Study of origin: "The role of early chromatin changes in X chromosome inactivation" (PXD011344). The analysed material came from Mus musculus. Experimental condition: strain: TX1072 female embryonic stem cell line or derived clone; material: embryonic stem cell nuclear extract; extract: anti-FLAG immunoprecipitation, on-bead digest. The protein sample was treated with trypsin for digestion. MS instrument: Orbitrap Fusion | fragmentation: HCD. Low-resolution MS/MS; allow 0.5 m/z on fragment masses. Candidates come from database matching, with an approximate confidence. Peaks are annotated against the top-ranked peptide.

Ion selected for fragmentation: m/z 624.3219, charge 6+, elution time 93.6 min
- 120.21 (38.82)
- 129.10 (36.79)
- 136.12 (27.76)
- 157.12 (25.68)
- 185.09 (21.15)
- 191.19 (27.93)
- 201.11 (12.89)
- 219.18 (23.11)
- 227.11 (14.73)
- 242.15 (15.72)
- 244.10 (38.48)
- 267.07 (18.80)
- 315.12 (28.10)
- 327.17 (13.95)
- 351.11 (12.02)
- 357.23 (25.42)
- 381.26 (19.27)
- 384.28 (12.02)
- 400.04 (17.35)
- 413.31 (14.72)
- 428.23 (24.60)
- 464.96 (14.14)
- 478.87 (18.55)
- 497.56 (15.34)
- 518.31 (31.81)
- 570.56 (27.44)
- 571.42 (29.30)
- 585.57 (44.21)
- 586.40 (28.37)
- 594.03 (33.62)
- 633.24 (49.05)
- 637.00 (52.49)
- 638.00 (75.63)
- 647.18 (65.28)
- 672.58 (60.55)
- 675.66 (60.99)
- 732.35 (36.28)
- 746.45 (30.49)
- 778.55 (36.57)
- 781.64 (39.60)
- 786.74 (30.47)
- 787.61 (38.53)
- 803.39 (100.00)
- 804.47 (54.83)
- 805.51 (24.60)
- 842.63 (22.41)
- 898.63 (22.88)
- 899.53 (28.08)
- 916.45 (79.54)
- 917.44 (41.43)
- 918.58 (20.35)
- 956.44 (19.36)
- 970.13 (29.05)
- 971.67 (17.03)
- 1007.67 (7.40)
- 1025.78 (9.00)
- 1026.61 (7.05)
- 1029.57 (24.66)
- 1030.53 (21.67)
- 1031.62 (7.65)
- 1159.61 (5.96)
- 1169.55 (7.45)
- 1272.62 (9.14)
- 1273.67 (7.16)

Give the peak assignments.
m/z 803.39: y7
m/z 916.45: y8
m/z 647.18: b17^3
m/z 672.58: y12^2
m/z 804.47: y7+i
m/z 637.00: y11^2
m/z 633.24: y5
m/z 585.57: b10^2
m/z 917.44: y8+i
m/z 781.64: y14^2
m/z 120.21: Imm-F
m/z 129.10: y1-H2O
m/z 778.55: b13^2
m/z 732.35: y6
m/z 518.31: y4
m/z 970.13: b17^2
m/z 191.19: y3^2
m/z 136.12: Imm-Y
m/z 1029.57: y9
m/z 842.63: b14^2
m/z 956.44: b8
m/z 381.26: y3
m/z 267.07: b2
m/z 478.87: b8^2
m/z 201.11: y2-NH3
m/z 1272.62: y11
m/z 1169.55: b10
m/z 1273.67: y11+i

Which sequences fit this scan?
HEDFDKAINVQEEKIAALQAFADQLIAVDHYAK (0.99)